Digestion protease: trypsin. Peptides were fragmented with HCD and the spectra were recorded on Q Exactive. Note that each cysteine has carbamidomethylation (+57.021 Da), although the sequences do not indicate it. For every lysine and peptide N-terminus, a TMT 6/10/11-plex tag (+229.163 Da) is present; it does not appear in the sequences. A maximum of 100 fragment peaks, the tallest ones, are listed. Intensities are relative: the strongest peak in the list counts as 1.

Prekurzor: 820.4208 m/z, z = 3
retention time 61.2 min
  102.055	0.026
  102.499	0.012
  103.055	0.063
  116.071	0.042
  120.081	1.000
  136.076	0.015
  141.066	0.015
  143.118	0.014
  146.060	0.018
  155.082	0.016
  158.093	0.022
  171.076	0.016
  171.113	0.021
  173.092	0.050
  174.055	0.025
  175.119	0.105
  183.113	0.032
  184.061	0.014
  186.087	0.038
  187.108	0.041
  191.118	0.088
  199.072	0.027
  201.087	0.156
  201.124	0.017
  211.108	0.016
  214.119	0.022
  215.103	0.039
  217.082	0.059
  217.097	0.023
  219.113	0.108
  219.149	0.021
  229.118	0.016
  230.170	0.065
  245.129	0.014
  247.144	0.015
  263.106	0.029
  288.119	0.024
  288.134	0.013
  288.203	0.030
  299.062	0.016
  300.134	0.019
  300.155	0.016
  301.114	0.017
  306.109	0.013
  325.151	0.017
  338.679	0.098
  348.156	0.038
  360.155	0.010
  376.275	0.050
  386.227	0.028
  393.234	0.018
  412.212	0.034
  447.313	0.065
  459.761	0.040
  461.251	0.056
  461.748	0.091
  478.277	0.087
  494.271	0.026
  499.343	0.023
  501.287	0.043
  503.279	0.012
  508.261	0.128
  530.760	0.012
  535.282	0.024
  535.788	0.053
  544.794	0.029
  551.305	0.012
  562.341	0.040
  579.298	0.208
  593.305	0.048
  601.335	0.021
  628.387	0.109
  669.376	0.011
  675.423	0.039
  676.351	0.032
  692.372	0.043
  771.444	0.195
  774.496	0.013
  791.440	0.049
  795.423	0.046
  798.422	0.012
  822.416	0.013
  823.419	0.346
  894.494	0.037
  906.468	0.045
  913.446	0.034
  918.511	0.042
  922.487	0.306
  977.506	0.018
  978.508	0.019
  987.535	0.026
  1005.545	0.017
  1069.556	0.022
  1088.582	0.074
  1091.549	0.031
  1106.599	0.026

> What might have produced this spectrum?
#1 YDAPFVFAEVNADVVDW(kyn)IR (90%)

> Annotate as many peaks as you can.
102.055 immonium E, 120.081 immonium F, 136.076 immonium Y, 158.093 y1-NH3, 173.092 int AE-CO, 175.119 y1, 186.087 int NA, 187.108 int DV-CO, 191.118 int FA-CO, 201.087 int AE, 201.124 int EV-CO, 211.108 int EV-H2O, 214.119 int VN, 215.103 int DV, 219.113 int FA, 219.149 int FV-CO, 229.118 int EV, 230.170 cleaved tag, 245.129 int PF, 247.144 int FV, 288.203 y2, 300.155 int AEV, 301.114 int NAD, 306.109 int DW(kyn), 348.156 int FAE, 393.234 b1, 461.251 y3-NH3, 478.277 y3, 508.261 b2, 551.305 a3, 579.298 b3, 593.305 y4, 676.351 b4, 692.372 y5, 791.440 y6, 795.423 a5, 823.419 b5, 894.494 a6, 906.468 y7, 922.487 b6, 977.506 y8, 978.508 y8 M+1, 1069.556 b7, 1091.549 y9

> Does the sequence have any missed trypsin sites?
No site was missed.

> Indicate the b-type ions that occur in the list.
b1, b2, b3, b4, b5, b6 and b7.

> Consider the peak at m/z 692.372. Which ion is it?
The annotation at m/z 692.372 is y5, which stands for the last 5 residues (VDWIR), charge 1+.

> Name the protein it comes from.
Protein-glutamine gamma-glutamyltransferase 2 (Tgm2, P21981), residues 388 to 406.